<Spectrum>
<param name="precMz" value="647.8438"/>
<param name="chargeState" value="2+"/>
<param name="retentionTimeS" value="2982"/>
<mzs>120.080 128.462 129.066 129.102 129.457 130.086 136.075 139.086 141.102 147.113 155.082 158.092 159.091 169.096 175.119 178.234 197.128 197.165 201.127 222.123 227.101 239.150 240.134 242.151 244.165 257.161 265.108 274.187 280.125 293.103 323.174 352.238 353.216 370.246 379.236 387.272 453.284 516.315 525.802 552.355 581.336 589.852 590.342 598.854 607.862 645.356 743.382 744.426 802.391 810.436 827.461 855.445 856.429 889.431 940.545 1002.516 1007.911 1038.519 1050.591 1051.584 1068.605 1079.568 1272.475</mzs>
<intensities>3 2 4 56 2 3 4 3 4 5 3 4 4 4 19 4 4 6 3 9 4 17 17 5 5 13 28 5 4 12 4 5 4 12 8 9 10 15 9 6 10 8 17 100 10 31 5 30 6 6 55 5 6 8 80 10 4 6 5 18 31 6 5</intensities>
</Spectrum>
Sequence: KQIT(+79.97)VEELVR
Estimated probability: 0.99
Could also be: none close
Molecular formula: C53H96N15O20P | Calculated monoisotopic mass: 1293.6694 Da | Precursor error: +2.8 ppm | Bonds covered: 8 of 9 | Source protein: Plectin (Plec, Q9QXS1) | Organism: Mus musculus | Precursor neutral mass: 1293.673 Da | Order not shown by the fragments: K1-Q2
Ions assigned: 598.854 = precursor-98^2 | 940.545 = y8-98 | 827.461 = y7-98 | 645.356 = y5 | 1068.605 = y9-98 | 744.426 = y6 | 175.119 = y1 | 240.134 = b2-17 | 239.150 = b2-18 | 516.315 = y4 | 257.161 = b2 | 370.246 = b3 | 453.284 = b4-98 | 387.272 = y3 | 552.355 = b5-98 | 810.436 = b7-98 | 1038.519 = y8 | 274.187 = y2 | 242.151 = internal QI | 352.238 = b3-18 | 353.216 = b3-17 | 158.092 = y1-17

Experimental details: The sample was prepared from Mus musculus. Conditions of this sample: strain: C57; material: sensorimotor cortex homogenate; treatment: alpha-synuclein preformed fibrils; time: 3 months post-injection; extract: phosphopeptide enrichment (PolyMAC). The protease used was trypsin. Acquisition: HCD on Orbitrap Fusion Lumos.